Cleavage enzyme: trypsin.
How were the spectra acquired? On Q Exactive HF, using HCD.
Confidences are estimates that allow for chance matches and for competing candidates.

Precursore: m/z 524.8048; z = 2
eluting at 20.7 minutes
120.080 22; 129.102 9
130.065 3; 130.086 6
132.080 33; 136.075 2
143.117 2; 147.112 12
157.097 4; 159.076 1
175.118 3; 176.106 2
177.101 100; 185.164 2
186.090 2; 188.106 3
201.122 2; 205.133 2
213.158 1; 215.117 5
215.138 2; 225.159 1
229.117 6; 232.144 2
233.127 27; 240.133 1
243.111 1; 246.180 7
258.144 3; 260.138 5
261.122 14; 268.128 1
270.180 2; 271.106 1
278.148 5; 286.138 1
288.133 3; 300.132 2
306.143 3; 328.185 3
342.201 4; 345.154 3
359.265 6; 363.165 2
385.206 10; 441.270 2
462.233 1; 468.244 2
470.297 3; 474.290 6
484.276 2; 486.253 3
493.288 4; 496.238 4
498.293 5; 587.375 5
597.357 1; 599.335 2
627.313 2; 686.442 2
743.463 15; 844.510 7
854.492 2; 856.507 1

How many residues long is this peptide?
Peptide length = 9 residues.

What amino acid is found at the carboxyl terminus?
It is lysine (K).

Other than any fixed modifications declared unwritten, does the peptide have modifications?
Yes, list carbamidomethylation on the N-terminus.

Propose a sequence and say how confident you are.
[+57.0215]-FTGVIDLVK - fairly confident

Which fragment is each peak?
a1+ = 177.101; imm. F = 120.080; y7+ = 743.463; y1+ = 147.112; int GVID = 385.206; y1-H2O+ = 129.102; y8+ = 844.510; y2+ = 246.180; y1-NH3+ = 130.086; y4+ = 474.290; y3+ = 359.265; int ID = 229.117; y5+ = 587.375; a2+ = 278.148; int IDL = 342.201; int GV = 157.097; b2+ = 306.143; b2-H2O+ = 288.133; int TGV = 258.144; b3-H2O+ = 345.154; int VID = 328.185; int VI-CO = 185.164; int ID-CO = 201.122; int GVI = 270.180; y6+ = 686.442; b3+ = 363.165; int VIDL = 441.270; int VI = 213.158; int TG = 159.076; int TGV-H2O = 240.133; b4+ = 462.233

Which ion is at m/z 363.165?
The annotation at m/z 363.165 is b3+, which stands for the first 3 residues (FTG), charge 1+.

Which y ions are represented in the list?
y1, y2, y3, y4, y5, y6, y7 and y8.